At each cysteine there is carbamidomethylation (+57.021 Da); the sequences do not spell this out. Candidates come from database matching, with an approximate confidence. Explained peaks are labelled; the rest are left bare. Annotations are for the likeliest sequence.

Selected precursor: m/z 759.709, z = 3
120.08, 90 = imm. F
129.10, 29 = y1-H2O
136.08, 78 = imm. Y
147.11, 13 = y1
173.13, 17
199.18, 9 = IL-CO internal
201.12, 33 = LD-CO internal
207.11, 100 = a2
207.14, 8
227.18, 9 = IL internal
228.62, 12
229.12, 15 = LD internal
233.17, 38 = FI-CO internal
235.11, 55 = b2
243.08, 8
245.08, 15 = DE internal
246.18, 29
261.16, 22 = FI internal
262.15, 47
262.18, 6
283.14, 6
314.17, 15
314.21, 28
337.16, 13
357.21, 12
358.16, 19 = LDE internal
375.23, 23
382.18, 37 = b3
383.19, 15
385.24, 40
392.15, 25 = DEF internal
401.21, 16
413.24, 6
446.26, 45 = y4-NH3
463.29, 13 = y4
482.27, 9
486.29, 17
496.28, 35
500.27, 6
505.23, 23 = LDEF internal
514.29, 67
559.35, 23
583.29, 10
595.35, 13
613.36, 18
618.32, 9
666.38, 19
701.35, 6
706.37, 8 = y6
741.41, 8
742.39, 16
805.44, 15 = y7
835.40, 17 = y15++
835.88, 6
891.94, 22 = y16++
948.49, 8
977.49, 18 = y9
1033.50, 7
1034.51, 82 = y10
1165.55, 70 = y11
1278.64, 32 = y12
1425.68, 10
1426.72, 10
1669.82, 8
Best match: AYFILDEFLMGGDVQDTSKK (99%)
Elemental formula: C103H157N23O33S
Matched intensity: 61%
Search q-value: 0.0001
Taxon: Homo sapiens
Precursor neutral mass: 2276.105 Da
Stretches of unproven order: A1-Y2, D6-F8, G12-D13, Q15-D16, T17-K19

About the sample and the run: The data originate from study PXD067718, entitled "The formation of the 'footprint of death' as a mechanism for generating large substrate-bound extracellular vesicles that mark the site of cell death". The sample was sourced from Homo sapiens. Experimental condition: strain: A431; treatment: BH3-mimetic cocktail (ABT-737 plus S63845); dose: 2.5 µM ABT-737, 0.5 µM S63845. The proteins had been digested by trypsin. Instrument: Orbitrap Eclipse (fragmentation by HCD).